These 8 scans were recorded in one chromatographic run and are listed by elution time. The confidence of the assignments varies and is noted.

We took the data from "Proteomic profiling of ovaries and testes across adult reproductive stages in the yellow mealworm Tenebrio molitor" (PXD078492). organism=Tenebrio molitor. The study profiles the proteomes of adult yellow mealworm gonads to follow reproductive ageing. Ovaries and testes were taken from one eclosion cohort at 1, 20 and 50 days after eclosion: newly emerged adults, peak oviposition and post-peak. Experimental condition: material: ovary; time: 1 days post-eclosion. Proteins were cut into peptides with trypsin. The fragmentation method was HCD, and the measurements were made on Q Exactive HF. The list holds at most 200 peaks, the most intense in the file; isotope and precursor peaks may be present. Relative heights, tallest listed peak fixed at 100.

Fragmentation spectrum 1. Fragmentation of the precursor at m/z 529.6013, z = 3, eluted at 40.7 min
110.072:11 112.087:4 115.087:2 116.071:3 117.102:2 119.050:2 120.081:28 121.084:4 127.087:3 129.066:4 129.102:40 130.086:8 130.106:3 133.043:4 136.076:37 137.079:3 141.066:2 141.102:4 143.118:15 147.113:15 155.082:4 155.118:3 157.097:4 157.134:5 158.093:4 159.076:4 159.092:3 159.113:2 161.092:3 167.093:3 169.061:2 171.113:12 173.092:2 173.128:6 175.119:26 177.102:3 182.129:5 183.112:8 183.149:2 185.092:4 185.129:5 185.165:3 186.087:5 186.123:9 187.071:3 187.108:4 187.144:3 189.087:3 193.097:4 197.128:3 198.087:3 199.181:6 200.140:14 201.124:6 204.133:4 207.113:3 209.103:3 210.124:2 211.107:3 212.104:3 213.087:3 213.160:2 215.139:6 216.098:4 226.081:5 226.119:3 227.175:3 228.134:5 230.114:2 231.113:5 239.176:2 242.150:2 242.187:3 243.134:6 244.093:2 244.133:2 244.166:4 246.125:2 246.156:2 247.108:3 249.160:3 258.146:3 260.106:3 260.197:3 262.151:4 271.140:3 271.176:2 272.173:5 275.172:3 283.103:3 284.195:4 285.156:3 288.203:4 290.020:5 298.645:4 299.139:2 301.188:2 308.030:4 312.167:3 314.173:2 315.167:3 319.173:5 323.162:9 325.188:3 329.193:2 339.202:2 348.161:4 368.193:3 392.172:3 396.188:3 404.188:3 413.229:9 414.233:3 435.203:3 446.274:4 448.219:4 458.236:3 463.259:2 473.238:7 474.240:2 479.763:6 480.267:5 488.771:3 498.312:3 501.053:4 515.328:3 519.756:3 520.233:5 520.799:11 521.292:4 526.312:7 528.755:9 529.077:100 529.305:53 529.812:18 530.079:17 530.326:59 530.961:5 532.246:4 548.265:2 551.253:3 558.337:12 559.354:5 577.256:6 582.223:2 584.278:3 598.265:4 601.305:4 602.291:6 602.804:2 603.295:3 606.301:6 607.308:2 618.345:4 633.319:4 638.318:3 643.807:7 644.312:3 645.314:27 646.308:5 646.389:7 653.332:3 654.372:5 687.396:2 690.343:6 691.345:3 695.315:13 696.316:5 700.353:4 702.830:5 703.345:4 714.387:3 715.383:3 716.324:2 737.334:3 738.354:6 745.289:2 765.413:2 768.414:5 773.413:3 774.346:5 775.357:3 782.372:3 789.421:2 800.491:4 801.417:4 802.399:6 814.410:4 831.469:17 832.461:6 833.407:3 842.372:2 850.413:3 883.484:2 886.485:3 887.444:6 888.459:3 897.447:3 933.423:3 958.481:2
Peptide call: RANALQNELEE[Carbamidomethyl]SR (very low, 35%)
What each peak is: Imm-R-NH3 112.087, y_1-NH3 158.093, y_1 175.119, b_4^2 207.113, y_3-NH3^2 216.098, y_2 262.151, b_6-NH3^2 319.173, b_4 413.229, b_4 isotope 414.233, y_3 448.219, a_5 498.312, b_5 526.312, y_4 577.256, b_6 654.372, y_5 690.343, y_5 isotope 691.345, b_7 768.414, b_8 897.447, y_7 933.423

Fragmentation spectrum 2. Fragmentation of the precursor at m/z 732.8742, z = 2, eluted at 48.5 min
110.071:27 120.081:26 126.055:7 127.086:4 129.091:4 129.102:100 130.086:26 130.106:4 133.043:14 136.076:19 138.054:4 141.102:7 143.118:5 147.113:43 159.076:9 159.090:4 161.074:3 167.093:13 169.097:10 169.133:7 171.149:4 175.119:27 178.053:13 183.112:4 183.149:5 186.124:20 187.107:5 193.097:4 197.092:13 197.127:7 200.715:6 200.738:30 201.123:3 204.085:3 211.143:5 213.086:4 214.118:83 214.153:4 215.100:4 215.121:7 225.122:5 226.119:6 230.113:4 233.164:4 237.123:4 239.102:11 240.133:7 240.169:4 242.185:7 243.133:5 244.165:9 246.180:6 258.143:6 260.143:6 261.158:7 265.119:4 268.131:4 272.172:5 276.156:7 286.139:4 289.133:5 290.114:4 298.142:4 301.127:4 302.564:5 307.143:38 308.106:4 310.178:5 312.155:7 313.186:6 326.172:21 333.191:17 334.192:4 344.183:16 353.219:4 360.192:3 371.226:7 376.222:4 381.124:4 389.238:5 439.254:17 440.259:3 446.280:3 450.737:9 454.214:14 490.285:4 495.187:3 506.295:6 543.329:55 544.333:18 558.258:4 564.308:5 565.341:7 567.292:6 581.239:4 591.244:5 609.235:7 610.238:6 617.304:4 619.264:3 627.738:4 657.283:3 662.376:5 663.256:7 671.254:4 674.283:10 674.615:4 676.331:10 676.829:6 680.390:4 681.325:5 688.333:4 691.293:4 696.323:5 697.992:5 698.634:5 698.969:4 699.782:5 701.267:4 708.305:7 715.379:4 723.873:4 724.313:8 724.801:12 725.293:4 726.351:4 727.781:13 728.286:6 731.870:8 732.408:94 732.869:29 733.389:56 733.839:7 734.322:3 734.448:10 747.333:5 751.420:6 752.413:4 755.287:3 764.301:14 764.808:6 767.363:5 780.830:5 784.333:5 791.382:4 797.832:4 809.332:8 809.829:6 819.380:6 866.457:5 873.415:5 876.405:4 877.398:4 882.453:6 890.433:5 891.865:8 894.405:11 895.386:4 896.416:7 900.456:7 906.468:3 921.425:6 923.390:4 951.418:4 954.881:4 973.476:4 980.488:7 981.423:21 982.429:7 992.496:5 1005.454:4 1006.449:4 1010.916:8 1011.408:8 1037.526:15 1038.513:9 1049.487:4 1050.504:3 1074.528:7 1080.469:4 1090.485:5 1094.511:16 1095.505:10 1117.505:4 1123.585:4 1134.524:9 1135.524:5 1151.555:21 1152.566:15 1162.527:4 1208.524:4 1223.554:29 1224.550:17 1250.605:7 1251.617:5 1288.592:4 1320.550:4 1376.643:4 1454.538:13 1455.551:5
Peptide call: VNVNGNDAHPLWK picked at isotope +1 (very high, 99%)
Mods: none
Explained intensity: 29%
Species: Tenebrio molitor
What each peak is: Imm-H 110.071, y_1-H2O 129.102, y_1-NH3 130.086, y_1-H2O isotope 130.106, y_1 147.113, Imm-W 159.090, a_2 186.124, b_2-NH3 197.092, b_2 214.118, b_2 isotope 215.121, b_3 313.186, y_2 333.191, y_2 isotope 334.192, y_6^2 376.222, y_3 446.280, y_4 543.329, y_4 isotope 544.333, y_11-NH3^2 617.304, y_5 680.390, precursor-NH3^2 723.873, y_6 751.420, y_7 866.457, b_9 921.425, y_8 980.488, y_9 1037.526, y_10-NH3 1134.524, y_10-NH3 isotope 1135.524, y_10 1151.555, y_10 isotope 1152.566, y_11 1250.605, y_11 isotope 1251.617

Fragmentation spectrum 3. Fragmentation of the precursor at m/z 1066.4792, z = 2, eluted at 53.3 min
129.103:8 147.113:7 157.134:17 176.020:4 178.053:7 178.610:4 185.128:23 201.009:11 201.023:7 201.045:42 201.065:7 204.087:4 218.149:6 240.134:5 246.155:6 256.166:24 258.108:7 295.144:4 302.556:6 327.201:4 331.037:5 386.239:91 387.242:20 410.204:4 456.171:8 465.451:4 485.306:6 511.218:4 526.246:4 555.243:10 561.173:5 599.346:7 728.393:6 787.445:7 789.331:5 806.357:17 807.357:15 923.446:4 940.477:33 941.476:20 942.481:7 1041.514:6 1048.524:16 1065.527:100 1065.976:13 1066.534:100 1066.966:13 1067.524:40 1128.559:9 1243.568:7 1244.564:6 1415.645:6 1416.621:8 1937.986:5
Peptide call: AIAADGTDGDDSTPDENVPAAK picked at isotope +2 (very high, 99%)
Mods: none
Explained intensity: 43%
What each peak is: y_1-H2O 129.103, y_1 147.113, a_2 157.134, b_2 185.128, y_2 218.149, internal-PAA 240.134, b_3 256.166, internal-AAD 258.108, b_4 327.201, y_4 386.239, y_4 isotope 387.242, internal-PDEN 456.171, y_5 485.306, internal-PDENV 555.243, y_6 599.346, y_7 728.393, y_9-NH3 923.446, y_9 940.477, y_9 isotope 941.476, y_9 2nd isotope 942.481, y_10 1041.514, y_11 1128.559, y_12 1243.568, y_12 isotope 1244.564, y_14 1415.645

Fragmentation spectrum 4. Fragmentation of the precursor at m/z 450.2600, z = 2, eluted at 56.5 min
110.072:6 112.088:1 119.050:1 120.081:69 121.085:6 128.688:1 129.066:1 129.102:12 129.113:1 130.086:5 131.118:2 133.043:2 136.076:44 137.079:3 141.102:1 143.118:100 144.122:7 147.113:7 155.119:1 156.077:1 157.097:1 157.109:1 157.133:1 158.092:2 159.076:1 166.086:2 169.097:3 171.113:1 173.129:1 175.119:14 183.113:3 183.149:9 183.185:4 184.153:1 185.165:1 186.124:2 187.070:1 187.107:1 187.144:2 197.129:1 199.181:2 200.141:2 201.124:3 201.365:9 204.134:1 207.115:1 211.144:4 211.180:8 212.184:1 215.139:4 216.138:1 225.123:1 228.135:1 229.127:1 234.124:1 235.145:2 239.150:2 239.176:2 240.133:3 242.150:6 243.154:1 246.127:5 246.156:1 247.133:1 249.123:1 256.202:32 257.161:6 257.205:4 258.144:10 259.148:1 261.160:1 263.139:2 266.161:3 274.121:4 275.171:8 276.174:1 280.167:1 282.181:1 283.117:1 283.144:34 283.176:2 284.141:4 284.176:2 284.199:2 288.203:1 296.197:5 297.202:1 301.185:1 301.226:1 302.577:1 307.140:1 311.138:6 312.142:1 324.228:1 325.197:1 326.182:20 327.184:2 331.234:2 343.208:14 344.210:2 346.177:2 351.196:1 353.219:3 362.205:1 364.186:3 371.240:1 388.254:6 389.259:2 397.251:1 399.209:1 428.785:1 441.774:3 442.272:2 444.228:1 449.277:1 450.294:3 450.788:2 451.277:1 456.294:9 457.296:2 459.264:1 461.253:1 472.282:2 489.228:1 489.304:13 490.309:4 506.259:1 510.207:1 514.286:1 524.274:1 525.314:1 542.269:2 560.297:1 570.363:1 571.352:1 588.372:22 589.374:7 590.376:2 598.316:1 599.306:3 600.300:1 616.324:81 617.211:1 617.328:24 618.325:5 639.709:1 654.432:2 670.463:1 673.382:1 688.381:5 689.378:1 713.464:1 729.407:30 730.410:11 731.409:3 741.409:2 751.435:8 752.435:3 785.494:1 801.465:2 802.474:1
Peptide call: FYVTLQK picked at isotope +1 (high, 90%)
Mods: none
Explained intensity: 33%
Species: Tenebrio molitor
What each peak is: Imm-F 120.081, Imm-F isotope 121.085, y_1-H2O 129.102, y_1-NH3 130.086, Imm-Y 136.076, Imm-Y isotope 137.079, y_1 147.113, y_2-H2O 257.161, y_2-NH3 258.144, y_2-NH3 isotope 259.148, y_2 275.171, y_2 isotope 276.174, a_2 283.144, b_2 311.138, b_2 isotope 312.142, internal-YVT-H2O 346.177, internal-YVT 364.186, y_3 388.254, y_3 isotope 389.259, y_4 489.304, y_4 isotope 490.309, y_5-H2O 570.363, y_5 588.372, y_5 isotope 589.374, y_5 2nd isotope 590.376, y_6 751.435, y_6 isotope 752.435

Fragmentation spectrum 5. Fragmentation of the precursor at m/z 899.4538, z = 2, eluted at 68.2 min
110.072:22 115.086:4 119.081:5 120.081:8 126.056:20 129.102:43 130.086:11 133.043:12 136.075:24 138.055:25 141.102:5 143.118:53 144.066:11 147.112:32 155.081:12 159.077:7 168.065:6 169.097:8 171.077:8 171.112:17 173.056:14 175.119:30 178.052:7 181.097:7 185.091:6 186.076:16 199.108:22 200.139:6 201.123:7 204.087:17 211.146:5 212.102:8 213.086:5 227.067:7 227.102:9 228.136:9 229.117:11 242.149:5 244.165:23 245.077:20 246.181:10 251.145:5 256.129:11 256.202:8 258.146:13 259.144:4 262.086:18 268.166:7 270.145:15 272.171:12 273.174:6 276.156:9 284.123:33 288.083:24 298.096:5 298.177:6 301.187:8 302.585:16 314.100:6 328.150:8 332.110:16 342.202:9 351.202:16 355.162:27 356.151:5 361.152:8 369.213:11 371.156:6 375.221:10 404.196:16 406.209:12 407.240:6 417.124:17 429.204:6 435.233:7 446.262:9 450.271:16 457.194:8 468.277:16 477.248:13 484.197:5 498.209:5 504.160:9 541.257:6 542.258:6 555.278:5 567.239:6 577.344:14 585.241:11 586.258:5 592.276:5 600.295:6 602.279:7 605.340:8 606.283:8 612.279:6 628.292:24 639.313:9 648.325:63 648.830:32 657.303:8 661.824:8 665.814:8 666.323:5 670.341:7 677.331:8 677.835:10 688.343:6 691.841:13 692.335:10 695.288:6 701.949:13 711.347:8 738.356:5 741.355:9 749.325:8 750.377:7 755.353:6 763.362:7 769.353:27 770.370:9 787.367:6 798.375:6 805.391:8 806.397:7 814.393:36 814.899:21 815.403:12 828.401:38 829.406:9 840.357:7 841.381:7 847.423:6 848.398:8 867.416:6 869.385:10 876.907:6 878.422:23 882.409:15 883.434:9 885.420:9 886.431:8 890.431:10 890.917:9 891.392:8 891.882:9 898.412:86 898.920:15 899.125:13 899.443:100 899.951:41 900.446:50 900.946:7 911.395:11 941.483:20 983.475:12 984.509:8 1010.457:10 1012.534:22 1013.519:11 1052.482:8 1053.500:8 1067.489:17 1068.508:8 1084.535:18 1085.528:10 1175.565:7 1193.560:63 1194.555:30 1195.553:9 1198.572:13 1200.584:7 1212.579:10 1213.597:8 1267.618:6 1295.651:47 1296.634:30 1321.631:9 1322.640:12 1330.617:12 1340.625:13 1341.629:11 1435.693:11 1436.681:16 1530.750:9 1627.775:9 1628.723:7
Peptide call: [Carbamidomethyl]-IPTVHPNINYDAC[Carbamidomethyl]VK (high, 90%)
Mods: carbamidomethylation on the N-terminus and carbamidomethylation on C13
Explained intensity: 32%
Species: Tenebrio molitor
What each peak is: Imm-H 110.072, y_1-H2O 129.102, y_1-NH3 130.086, Imm-C(cam) 133.043, Imm-Y 136.075, a_1 143.118, y_1 147.112, b_1 171.112, y_2 246.181, b_2 268.166, internal-PTV 298.177, b_3-H2O 351.202, b_3 369.213, y_3 406.209, internal-PTVH 435.233, b_4-H2O 450.271, b_4 468.277, y_4 477.248, a_5 577.344, y_5 592.276, b_5 605.340, y_11-NH3^2 657.303, y_11^2 665.814, b_12-NH3^2 688.343, y_14-H2O^2 805.391, y_14^2 814.393, y_14^2 isotope 814.899, y_14^2 2nd isotope 815.403, y_7 869.385, precursor-H2O^2 890.431, precursor^2 899.443, precursor^2 isotope 899.951, precursor^2 2nd isotope 900.446, precursor^2 3rd isotope 900.946, y_10-H2O 1175.565, y_10 1193.560, y_10 isotope 1194.555, y_10 2nd isotope 1195.553, b_11 1321.631, b_11 isotope 1322.640, y_11 1330.617, y_13 1530.750, y_14 1627.775

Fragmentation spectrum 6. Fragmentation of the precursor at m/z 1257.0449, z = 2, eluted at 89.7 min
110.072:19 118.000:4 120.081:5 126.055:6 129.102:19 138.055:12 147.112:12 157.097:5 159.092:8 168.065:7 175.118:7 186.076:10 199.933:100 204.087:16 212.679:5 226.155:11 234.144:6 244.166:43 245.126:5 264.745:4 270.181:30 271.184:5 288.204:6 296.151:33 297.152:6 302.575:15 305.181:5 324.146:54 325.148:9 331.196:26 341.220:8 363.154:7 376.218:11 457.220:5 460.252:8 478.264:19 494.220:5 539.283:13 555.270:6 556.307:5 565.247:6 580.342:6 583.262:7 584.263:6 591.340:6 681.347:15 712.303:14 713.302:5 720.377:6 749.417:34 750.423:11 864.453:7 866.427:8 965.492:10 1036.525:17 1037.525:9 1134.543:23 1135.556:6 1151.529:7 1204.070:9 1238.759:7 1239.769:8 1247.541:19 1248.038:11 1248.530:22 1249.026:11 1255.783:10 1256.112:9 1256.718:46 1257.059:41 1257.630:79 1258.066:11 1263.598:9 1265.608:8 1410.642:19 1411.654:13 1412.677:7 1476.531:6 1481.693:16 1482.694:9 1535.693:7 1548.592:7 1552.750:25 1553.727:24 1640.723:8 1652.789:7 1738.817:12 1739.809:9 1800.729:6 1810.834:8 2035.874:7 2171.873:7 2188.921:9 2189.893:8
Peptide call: HWSTAEC[Carbamidomethyl]NNFNDATDGTIFSPK picked at isotope +1 (high, 95%)
Mods: carbamidomethylation on C7
Explained intensity: 42%
Species: Tenebrio molitor
What each peak is: Imm-H 110.072, Imm-F 120.081, y_1-H2O 129.102, y_1 147.112, Imm-W 159.092, y_2-H2O 226.155, y_2 244.166, a_2 296.151, a_2 isotope 297.152, b_2 324.146, b_2 isotope 325.148, y_3 331.196, y_4-H2O 460.252, y_4 478.264, b_4-H2O 494.220, b_5-H2O 565.247, b_5 583.262, b_5 isotope 584.263, y_5 591.340, b_6 712.303, b_6 isotope 713.302, y_7 749.417, y_7 isotope 750.423, y_8 864.453, y_9 965.492, y_10 1036.525, y_10 isotope 1037.525, y_11-NH3 1134.543, y_11-NH3 isotope 1135.556, precursor-H2O^2 1247.541, precursor-H2O^2 isotope 1248.038, precursor-H2O^2 2nd isotope 1248.530, precursor-H2O^2 3rd isotope 1249.026, y_12 1265.608, y_13 1412.677, b_12 1476.531, y_15 1640.723, y_20-NH3 2171.873, y_20 2188.921

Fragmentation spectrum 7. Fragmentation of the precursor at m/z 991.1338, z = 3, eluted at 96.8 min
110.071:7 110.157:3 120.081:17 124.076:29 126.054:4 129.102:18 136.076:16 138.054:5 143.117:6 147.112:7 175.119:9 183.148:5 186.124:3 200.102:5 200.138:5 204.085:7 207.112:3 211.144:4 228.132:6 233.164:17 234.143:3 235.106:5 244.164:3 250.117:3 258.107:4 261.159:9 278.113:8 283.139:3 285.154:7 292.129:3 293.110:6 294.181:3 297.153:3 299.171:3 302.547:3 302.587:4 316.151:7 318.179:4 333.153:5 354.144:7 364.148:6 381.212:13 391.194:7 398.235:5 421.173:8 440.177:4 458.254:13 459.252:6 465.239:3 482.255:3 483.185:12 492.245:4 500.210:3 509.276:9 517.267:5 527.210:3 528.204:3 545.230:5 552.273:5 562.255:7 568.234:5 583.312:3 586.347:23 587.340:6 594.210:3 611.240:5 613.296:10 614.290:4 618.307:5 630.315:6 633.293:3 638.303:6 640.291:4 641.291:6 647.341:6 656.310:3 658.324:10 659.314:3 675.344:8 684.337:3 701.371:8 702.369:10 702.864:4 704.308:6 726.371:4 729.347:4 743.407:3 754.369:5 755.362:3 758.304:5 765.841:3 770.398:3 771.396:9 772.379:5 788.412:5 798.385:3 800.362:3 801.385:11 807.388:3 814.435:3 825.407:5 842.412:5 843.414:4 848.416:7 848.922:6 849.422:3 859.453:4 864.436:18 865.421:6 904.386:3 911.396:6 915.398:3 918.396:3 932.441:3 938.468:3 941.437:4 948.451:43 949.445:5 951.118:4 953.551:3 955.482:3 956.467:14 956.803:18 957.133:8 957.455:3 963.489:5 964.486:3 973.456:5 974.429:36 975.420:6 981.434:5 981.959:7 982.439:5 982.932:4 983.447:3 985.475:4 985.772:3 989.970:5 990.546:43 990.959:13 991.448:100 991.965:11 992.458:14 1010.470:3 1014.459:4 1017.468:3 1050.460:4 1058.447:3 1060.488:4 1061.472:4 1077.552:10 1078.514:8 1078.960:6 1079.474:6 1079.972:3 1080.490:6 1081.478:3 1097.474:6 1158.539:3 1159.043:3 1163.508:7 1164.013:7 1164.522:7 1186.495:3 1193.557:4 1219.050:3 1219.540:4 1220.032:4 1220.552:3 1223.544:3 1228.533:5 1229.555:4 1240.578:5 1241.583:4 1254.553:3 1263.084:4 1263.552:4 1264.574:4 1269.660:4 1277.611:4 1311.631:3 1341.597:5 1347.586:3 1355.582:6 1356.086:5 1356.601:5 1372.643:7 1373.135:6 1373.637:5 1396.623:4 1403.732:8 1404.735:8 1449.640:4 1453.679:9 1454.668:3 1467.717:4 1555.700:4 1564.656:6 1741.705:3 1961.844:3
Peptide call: LFGQAQGLGHGYADDEAYNVYDKPWR picked at isotope +1 (very high, 99%)
Mods: none
Explained intensity: 19%
Species: Tenebrio molitor
What each peak is: Imm-H 110.071, Imm-F 120.081, Imm-Y 136.076, y_1 175.119, internal-GLG 228.132, a_2 233.164, b_2 261.159, internal-GYA 292.129, internal-QGL 299.171, b_3 318.179, internal-FGQ 333.153, internal-EAY 364.148, y_3 458.254, y_7^2 482.255, b_5 517.267, y_4 586.347, b_7-H2O 684.337, y_5 701.371, b_7 702.369, b_15^2 765.841, y_6 864.436, y_7 963.489, y_7 isotope 964.486, y_16^2 981.434, y_8 1077.552, y_20^2 1163.508, y_20^2 isotope 1164.013, y_20^2 2nd isotope 1164.522, y_21-NH3^2 1219.050, y_22-NH3^2 1254.553, y_22^2 1263.084, y_10 1311.631, y_12 1555.700, y_16 1961.844

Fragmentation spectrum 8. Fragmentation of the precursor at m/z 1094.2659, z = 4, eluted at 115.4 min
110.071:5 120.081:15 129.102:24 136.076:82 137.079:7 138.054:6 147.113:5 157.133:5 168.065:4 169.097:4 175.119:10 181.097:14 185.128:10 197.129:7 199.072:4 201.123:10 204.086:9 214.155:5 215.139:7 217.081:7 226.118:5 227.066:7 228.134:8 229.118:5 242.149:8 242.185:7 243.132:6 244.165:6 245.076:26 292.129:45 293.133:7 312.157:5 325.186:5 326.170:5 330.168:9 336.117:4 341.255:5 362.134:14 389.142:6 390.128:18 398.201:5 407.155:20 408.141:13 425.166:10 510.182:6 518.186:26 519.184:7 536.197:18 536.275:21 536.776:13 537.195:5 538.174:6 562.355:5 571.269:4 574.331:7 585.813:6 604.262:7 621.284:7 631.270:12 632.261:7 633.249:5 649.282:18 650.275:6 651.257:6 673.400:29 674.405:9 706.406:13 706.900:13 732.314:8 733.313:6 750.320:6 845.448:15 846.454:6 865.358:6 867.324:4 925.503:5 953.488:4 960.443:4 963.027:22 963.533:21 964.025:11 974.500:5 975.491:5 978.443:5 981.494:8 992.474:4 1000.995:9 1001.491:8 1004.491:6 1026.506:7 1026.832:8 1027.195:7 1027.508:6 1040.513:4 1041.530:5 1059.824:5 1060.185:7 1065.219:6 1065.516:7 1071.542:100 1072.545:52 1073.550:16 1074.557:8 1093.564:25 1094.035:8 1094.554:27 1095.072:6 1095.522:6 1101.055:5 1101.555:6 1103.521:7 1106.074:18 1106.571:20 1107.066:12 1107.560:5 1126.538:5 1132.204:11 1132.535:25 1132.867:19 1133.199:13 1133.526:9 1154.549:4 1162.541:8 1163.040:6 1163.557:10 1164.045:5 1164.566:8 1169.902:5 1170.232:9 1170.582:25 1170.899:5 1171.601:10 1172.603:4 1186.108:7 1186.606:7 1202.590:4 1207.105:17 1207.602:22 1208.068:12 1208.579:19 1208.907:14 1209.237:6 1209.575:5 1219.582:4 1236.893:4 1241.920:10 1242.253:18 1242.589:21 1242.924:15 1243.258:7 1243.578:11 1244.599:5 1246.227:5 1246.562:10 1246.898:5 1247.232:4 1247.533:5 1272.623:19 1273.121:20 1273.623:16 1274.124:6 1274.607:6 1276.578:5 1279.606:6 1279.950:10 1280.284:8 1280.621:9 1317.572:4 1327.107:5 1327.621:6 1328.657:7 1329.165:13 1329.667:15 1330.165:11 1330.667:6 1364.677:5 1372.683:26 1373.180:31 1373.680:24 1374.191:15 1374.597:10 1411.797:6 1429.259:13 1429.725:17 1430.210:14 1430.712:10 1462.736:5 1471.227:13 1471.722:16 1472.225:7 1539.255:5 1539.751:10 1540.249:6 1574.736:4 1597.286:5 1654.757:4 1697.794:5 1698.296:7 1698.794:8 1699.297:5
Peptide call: EDYQLTDISDDGYLSLMSDNGDLREDLKVPEGDVGTQLR picked at isotope +2 (very high, 99%)
Mods: none
Explained intensity: 62%
Species: Tenebrio molitor
What each peak is: Imm-Y 136.076, Imm-Y isotope 137.079, y_1 175.119, internal-VP 197.129, internal-IS 201.123, internal-QL-CO 214.155, internal-LT 215.139, a_2 217.081, b_2-H2O 227.066, internal-DI 229.118, internal-QL 242.149, internal-LK 242.185, b_2 245.076, internal-YQ 292.129, internal-YQ isotope 293.133, internal-LTD-H2O 312.157, internal-VPE 326.170, internal-LTD 330.168, internal-DGY 336.117, internal-LKV 341.255, b_3-H2O 390.128, internal-DYQ 407.155, b_3 408.141, b_4-H2O 518.186, b_4 536.197, y_10^2 536.275, y_10^2 isotope 536.776, b_4 isotope 537.195, y_5 574.331, y_11^2 585.813, a_5 621.284, b_5-H2O 631.270, b_5-NH3 632.261, b_5 649.282, y_6 673.400, y_6 isotope 674.405, y_13^2 706.406, b_6-H2O 732.314, b_6-H2O isotope 733.313, b_6 750.320, y_8 845.448, y_8 isotope 846.454, b_7 865.358, b_8-H2O 960.443, y_17^2 963.027, y_17^2 isotope 963.533, y_9 974.500, b_8 978.443, y_28^3 1026.506, y_28^3 isotope 1026.832, y_10 1071.542, y_10 isotope 1072.545, y_10 2nd isotope 1073.550, y_10 3rd isotope 1074.557, y_20^2 1106.074, y_20^2 isotope 1106.571, y_20^2 2nd isotope 1107.066, y_20^2 3rd isotope 1107.560, y_31^3 1132.204, y_31^3 isotope 1132.535, y_31^3 2nd isotope 1132.867, y_31^3 3rd isotope 1133.199, y_32^3 1169.902, y_32^3 isotope 1170.232, y_22^2 1207.105, y_22^2 isotope 1207.602, y_34^3 1241.920, y_34^3 isotope 1242.253, y_34^3 2nd isotope 1242.589, y_34^3 3rd isotope 1242.924, y_23^2 1272.623, y_23^2 isotope 1273.121, y_23^2 2nd isotope 1273.623, y_23^2 3rd isotope 1274.124, y_35^3 1279.606, y_35^3 isotope 1279.950, y_35^3 2nd isotope 1280.284, y_35^3 3rd isotope 1280.621, y_24^2 1329.165, y_24^2 isotope 1329.667, y_24^2 2nd isotope 1330.165, y_24^2 3rd isotope 1330.667, y_25^2 1372.683, y_25^2 isotope 1373.180, y_25^2 2nd isotope 1373.680, y_25^2 3rd isotope 1374.191, y_13 1411.797, y_28^2 1539.255, y_28^2 isotope 1539.751, y_28^2 2nd isotope 1540.249, y_31^2 1697.794, y_31^2 isotope 1698.296, y_31^2 2nd isotope 1698.794, y_31^2 3rd isotope 1699.297